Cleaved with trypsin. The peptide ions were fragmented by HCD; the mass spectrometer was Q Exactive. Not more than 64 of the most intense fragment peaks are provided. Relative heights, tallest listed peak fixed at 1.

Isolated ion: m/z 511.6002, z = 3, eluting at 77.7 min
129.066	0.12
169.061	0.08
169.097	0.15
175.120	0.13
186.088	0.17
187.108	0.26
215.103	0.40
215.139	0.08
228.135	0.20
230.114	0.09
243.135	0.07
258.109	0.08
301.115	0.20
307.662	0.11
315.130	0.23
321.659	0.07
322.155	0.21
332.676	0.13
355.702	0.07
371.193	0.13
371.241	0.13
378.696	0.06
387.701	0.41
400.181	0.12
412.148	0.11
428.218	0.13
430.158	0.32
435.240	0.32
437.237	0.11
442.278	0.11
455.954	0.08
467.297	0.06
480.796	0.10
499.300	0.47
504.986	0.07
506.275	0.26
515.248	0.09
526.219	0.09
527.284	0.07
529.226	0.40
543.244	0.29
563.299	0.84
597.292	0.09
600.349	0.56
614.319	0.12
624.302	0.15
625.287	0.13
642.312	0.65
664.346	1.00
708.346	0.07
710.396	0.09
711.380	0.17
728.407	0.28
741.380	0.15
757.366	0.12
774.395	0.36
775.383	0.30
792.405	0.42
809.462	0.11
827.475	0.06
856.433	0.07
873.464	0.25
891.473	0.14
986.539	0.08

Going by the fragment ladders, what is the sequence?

Precursor (3+) at m/z 511.6002: neutral mass 1531.779 Da.

y ions read from the C-terminal end; the starting point is water plus a proton (19.018):
y1 175.120: +156.102 = R
y2 322.155: +147.035 = M(+15.99)
y3 435.240: +113.085 = L/I
y4 506.275: +71.035 = A
y5 563.299: +57.024 = G
y6 664.346: +101.047 = T
y7 792.405: +128.059 = Q
y8 891.473: +99.068 = V
Last y ion to whole peptide (MH+): 641.31 = a gap (residues unknown)

b series (read from the N-terminus; start 1.007, a proton):
b2 215.103: +214.096 = possibly D + V (order not shown)
b4 400.181: +185.078 = possibly A + N, or G + Q (order not shown)
b5 529.226: +129.045 = E
b6 642.312: +113.086 = L/I
b7 741.380: +99.068 = V

Together the steps give {214.096}{185.078}ELVQTGALM(+15.99)R, with each open stretch written as its mass. L = Leu or Ile.

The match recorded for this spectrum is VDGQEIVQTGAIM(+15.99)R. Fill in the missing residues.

214.096 Da is VD, whose residues add up to 214.095.
185.078 Da is GQ, whose residues add up to 185.080.
Its calculated mass is 1531.766 Da, and the precursor gives 1531.779.

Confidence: 0.99
Peaks accounted for: int. GA 129.066 | y1 175.120 | int. GQ 186.088 | a2 187.108 | b2 215.103 | int. EI-28 215.139 | int. VQ 228.135 | int. QT 230.114 | int. EI 243.135 | int. QE 258.109 | int. DGQ 301.115 | int. GQE 315.130 | y2 322.155 | y6^2 332.676 | int. QEI 371.193 | y3-64 371.241 | y7-18^2 387.701 | b4 400.181 | int. GQEI 428.218 | int. DGQE 430.158 | y3 435.240 | y8-18^2 437.237 | y4-64 442.278 | y5-64 499.300 | y4 506.275 | b5 529.226 | y5 563.299 | y6-64 600.349 | a6 614.319 | b6-18 624.302 | b6-17 625.287 | b6 642.312 | y6 664.346 | y13-18^2 708.346 | y7-64 728.407 | b7 741.380 | y7-18 774.395 | y7-17 775.383 | y7 792.405 | y8-64 827.475 | y8-18 873.464 | y8 891.473 | y9-18 986.539